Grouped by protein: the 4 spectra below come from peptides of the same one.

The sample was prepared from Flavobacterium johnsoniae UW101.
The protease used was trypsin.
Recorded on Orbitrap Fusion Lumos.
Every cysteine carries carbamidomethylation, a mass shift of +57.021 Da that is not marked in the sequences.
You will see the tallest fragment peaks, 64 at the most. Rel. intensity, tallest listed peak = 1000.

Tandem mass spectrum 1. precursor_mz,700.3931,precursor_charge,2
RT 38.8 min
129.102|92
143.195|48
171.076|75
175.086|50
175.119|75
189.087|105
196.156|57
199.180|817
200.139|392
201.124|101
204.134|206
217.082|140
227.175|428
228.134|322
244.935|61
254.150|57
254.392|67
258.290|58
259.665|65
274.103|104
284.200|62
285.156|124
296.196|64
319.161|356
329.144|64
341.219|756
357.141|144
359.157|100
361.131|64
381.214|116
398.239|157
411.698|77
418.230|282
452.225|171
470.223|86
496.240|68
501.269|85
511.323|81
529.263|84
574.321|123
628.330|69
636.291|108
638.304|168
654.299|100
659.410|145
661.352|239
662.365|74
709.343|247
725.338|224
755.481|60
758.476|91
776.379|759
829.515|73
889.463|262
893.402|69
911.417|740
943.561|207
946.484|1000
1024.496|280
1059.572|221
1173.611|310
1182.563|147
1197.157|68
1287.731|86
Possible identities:
* LINLGIDSGVVDGK | very high, 99%
Fragment matches:
y10+: 946.484
a2+: 199.180
y8+: 776.379
b3+: 341.219
b2+: 227.175
internal IN-CO: 200.139
y3+: 319.161
internal IN: 228.134
y12+: 1173.611
y4+: 418.230
y9+: 889.463
y7+: 661.352
y11+: 1059.572
y2+: 204.134
internal INLG: 398.239
internal NLG: 285.156
y6+: 574.321
internal DSGV: 359.157
y1-H2O+: 129.102
b5+: 511.323
Probably co-isolated: ISGSLNAVTNLIAK (2+, m/z 700.91): b2+ 201.124, y6+ 659.410, y7+ 758.476, y8+ 829.515, y9+ 943.561, y13+ 1287.731

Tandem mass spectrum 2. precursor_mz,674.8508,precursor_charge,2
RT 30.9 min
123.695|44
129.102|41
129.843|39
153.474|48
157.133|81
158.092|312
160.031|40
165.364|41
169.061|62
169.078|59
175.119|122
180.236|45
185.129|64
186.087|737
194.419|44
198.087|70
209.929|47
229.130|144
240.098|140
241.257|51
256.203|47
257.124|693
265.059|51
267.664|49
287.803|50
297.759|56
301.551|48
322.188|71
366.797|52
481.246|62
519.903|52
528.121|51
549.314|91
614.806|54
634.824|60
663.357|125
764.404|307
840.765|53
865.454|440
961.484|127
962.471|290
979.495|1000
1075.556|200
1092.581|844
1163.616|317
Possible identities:
* NAALNTTNNLFR | very high, 99%
Fragment matches:
y8+: 979.495
y9+: 1092.581
b2+: 186.087
b3+: 257.124
y7+: 865.454
y10+: 1163.616
a2+: 158.092
y6+: 764.404
y8-NH3+: 962.471
y9-NH3+: 1075.556
a3+: 229.130
b3-NH3+: 240.098
y8-H2O+: 961.484
y5+: 663.357
y1+: 175.119
y4+: 549.314
internal AL-CO: 157.133
y2+: 322.188
internal AL: 185.129
b2-NH3+: 169.061
y8-H2O++: 481.246

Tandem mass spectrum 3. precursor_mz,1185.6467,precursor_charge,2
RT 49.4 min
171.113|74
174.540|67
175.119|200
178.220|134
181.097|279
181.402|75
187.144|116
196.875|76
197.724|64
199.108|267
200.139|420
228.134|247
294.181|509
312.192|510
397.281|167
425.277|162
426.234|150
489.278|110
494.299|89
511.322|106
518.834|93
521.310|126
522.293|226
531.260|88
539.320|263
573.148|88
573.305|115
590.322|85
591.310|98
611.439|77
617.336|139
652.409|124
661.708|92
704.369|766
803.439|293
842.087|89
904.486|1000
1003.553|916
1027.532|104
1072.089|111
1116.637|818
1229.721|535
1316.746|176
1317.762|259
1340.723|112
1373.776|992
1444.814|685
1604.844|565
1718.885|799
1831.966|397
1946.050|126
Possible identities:
* NIPTLLNCAGSLIVTVSQTNVR | very high, 99%
Fragment matches:
y8+: 904.486
y13+: 1373.776
y9+: 1003.553
y10+: 1116.637
y16+: 1718.885
y6+: 704.369
y14+: 1444.814
y15+: 1604.844
y11+: 1229.721
internal IPT: 312.192
internal IPT-H2O: 294.181
a2+: 200.139
y17+: 1831.966
y7+: 803.439
internal PT-H2O: 181.097
internal PT: 199.108
b5+: 539.320
b2+: 228.134
b5-NH3+: 522.293
y1+: 175.119
y12+: 1316.746
internal IPTL: 425.277
b4+: 426.234
y5+: 617.336
b5-H2O+: 521.310
b6+: 652.409
y20++: 1072.089
y4+: 489.278
a5+: 511.322
internal PT-CO: 171.113

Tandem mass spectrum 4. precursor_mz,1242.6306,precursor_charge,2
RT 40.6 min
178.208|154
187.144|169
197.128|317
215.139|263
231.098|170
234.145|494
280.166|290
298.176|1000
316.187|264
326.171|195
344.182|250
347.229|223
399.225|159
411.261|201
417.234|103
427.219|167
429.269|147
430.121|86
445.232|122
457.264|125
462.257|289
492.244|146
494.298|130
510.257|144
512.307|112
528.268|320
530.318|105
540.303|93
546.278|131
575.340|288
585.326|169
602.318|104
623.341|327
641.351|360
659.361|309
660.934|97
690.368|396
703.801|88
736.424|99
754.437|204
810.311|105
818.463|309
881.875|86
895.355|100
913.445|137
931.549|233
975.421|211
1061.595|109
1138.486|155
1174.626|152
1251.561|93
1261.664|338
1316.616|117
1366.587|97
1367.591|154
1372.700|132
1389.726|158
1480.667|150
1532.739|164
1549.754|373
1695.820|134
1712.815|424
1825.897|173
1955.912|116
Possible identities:
* ITTLTELYCQSNELKDLDISK | very high, 99%
Fragment matches:
b3-H2O+: 298.176
y2+: 234.145
y14+: 1712.815
y6+: 690.368
y13+: 1549.754
b6-H2O+: 641.351
y11+: 1261.664
b2-H2O+: 197.128
y7+: 818.463
b6+: 659.361
y4+: 462.257
y5+: 575.340
b3+: 316.187
b2+: 215.139
internal LTE: 344.182
y8+: 931.549
y3+: 347.229
b7-H2O+: 754.437
b4-H2O+: 411.261
internal LTE-H2O: 326.171
y15+: 1825.897
internal TE: 231.098
a2+: 187.144
y13-NH3+: 1532.739
y12+: 1389.726
y10+: 1174.626
b4+: 429.269
y12-NH3+: 1372.700
internal LTEL: 457.264
y4-NH3+: 445.232
b5-H2O+: 512.307
b5+: 530.318
internal TTLT: 417.234

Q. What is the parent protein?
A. Regulator of chromosome condensation, RCC1 (Fjoh_1189, A5FKP6).